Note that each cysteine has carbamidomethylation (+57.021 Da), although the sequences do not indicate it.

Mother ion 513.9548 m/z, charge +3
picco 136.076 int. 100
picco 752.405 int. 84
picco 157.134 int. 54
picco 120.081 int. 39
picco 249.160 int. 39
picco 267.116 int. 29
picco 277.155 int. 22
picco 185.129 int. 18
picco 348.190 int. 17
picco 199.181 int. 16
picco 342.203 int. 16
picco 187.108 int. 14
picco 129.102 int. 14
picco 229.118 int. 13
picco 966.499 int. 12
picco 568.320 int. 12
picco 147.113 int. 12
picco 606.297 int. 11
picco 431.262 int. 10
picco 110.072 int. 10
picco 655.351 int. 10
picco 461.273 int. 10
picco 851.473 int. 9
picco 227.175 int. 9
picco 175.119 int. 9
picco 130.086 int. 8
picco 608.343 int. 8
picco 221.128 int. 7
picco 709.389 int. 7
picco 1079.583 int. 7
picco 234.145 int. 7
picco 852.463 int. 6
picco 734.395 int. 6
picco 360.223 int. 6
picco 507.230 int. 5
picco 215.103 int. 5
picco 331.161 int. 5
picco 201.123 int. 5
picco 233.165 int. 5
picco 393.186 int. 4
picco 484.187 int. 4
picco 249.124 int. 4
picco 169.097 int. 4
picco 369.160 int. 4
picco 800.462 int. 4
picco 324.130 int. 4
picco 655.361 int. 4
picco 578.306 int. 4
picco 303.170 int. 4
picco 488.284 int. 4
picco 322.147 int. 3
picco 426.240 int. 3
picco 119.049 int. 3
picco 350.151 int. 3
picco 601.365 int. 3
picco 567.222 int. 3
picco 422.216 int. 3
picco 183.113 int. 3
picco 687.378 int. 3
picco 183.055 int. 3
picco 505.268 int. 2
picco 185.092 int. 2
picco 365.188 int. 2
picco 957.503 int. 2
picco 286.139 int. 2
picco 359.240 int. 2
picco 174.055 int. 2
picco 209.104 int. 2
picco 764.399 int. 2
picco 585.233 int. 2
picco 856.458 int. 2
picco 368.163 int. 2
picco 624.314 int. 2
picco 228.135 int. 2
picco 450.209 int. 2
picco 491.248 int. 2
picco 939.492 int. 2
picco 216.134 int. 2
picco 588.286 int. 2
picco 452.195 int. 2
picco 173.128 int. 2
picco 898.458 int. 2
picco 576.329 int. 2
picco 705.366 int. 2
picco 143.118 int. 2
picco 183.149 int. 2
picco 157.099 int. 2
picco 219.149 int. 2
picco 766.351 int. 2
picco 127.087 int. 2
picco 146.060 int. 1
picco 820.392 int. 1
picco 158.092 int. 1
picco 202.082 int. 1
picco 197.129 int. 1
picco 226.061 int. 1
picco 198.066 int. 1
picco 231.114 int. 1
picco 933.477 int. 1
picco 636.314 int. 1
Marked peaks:
147.113 y(1) +K
360.223 y(4) +GGV
431.262 y(5) +A
216.134 y(5)++
568.320 y(6) +H
655.351 y(7) +S
752.405 y(8) +P
851.473 y(9) +V
426.240 y(9)++
966.499 y(10) +D
1079.583 y(11) +L
185.129 b(2) +AL
348.190 b(3) +Y
461.273 b(4) +L
129.102 y(1)-H2O
130.086 y(1)-NH3
734.395 y(8)-H2O
157.134 a(2)
157.099 GV internal
185.092 PS internal
187.108 DV-CO internal
197.129 VP internal
199.181 LL-CO internal
201.123 LD-CO internal
209.104 HA internal
215.103 DV internal
227.175 LL internal
229.118 LD internal
249.160 LY-CO internal
277.155 LY internal
342.203 LLD internal
393.186 PSHA internal
450.209 PSHAG internal
505.268 YLLD internal
507.230 PSHAGG internal
110.072 imm(H)
136.076 imm(Y)
Putative IDs:
1) ALYLLDVPSHAGGVK, probability 99%
PTMs: none; Calculated monoisotopic mass: 1538.8457 Da; Intensity explained: 69%; Cleavages seen: 11 of 14; Precursor neutral mass: 1538.843 Da; Residues whose order the peaks leave open: A1-L2, G12-V14

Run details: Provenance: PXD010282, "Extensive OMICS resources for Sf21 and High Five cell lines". The study covers Spodoptera frugiperda and Trichoplusia ni. Recorded for this sample: strain: Sf21; material: cells; extract: tryptic peptides, high pH reversed-phase prefractionated; method: MaxQuant Andromeda peak list, HCD FTMS. Proteins were subjected to digestion with trypsin. These are deconvoluted peaks, so an ion of higher charge, the precursor included, can appear at its 1+ m/z.